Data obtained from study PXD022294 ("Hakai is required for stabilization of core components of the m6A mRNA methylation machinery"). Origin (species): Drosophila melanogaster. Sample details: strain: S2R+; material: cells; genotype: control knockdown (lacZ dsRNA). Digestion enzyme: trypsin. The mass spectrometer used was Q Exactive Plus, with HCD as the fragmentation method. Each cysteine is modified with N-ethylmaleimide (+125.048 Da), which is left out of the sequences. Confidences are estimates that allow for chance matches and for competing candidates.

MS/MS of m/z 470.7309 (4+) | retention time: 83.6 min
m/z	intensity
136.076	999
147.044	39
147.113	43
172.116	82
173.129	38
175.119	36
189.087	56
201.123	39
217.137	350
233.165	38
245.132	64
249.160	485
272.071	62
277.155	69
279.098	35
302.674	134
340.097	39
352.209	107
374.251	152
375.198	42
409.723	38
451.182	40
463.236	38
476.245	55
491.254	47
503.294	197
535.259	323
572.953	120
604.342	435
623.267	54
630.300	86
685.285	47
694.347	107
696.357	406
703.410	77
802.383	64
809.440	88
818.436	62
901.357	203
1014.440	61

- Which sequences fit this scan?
  YLSEKYDYDVTEARK
Assignment confidence: very strong, 99%

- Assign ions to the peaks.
  imm(Y) 136.076 | y1 147.113 | int(LS-CO) 173.129 | int(LS) 201.123 | a2 249.160 | b2 277.155 | int(YD) 279.098 | y5++ 302.674 | y6++ 352.209 | y3 374.251 | y7++ 409.723 | y11+++ 463.236 | y8++ 491.254 | y4 503.294 | y13+++ 535.259 | y14+++ 572.953 | y5 604.342 | y10++ 630.300 | y11++ 694.347 | y6 703.410 | y13++ 802.383 | y7 818.436

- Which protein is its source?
  Eukaryotic translation elongation factor 2 (eEF2, P13060), residues 620 to 634.

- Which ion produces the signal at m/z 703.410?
  Identity of m/z 703.410: y6 - the last 6 residues (VTEARK), charge 1+.

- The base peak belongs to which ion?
  The ion observed at m/z 136.076 is imm(Y). It represents the immonium ion of tyrosine.